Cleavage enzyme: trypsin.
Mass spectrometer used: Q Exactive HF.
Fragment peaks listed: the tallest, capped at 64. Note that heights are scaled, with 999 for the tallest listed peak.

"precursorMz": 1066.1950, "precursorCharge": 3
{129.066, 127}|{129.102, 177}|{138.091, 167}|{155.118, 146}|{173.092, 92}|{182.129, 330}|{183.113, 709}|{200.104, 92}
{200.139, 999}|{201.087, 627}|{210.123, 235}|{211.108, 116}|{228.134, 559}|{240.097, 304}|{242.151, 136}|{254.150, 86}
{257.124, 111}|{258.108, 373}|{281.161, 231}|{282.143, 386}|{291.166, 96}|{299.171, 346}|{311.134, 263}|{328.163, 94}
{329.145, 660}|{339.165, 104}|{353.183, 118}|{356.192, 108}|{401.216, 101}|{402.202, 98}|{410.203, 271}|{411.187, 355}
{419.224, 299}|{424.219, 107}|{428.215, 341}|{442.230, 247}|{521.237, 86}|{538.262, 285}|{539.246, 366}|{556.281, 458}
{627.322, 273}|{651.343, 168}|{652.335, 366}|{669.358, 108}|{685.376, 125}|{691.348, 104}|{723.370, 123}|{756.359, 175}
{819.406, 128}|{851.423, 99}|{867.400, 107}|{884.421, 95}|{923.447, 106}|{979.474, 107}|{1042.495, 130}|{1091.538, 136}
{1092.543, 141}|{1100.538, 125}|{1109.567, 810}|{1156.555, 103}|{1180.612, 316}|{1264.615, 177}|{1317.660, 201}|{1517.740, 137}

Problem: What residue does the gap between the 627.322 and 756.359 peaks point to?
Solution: The observed gap, 129.037, agrees with the residue mass of glutamate (E), 129.043.

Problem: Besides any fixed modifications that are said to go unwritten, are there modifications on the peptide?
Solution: None to report.

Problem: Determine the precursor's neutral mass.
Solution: First m/z − 1.00728, then × 3: 3195.563 Da.

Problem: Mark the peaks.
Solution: 291.166 y3+ +GSK; 419.224 y4+ +Q; 627.322 y6+ +AH; 756.359 y7+ +E; 884.421 y8+ +Q; 1109.567 y10+ +PK; 1180.612 y11+ +A; 1317.660 y12+ +H; 1517.740 y14+ +AE; 1100.538 y20++; 1264.615 y23++ +AEQ; 228.134 b2+ +QV; 299.171 b3+ +A; 428.215 b4+ +E; 556.281 b5+ +Q; 669.358 b6+ +L; 129.102 y1-H2O+; 401.216 y4-H2O+; 402.202 y4-NH3+; 867.400 y8-NH3+; 1092.543 y10-NH3+; 1042.495 y19-NH3++; 210.123 b2-H2O+; 211.108 b2-NH3+; 281.161 b3-H2O+; 282.143 b3-NH3+; 410.203 b4-H2O+; 411.187 b4-NH3+; 538.262 b5-H2O+; 539.246 b5-NH3+; 651.343 b6-H2O+; 652.335 b6-NH3+; 723.370 b7-NH3+; 851.423 b8-H2O+; 979.474 b9-H2O+; 200.139 a2+; 173.092 int. AE-CO; 200.104 int. QA; 201.087 int. AE; 240.097 int. EQ-H2O; 242.151 int. QL; 257.124 int. QQ; 258.108 int. EQ; 311.134 int. AEQ-H2O; 328.163 int. QQA; 329.145 int. AEQ; 356.192 int. QVQ; 442.230 int. AEQL; 691.348 int. PKQEAH

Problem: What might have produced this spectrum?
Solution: QVAEQLAEQVQQAQQAEHAPKQEAHQGSK (prob. 98%)

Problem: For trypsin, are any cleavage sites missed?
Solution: 1 missed: after K21.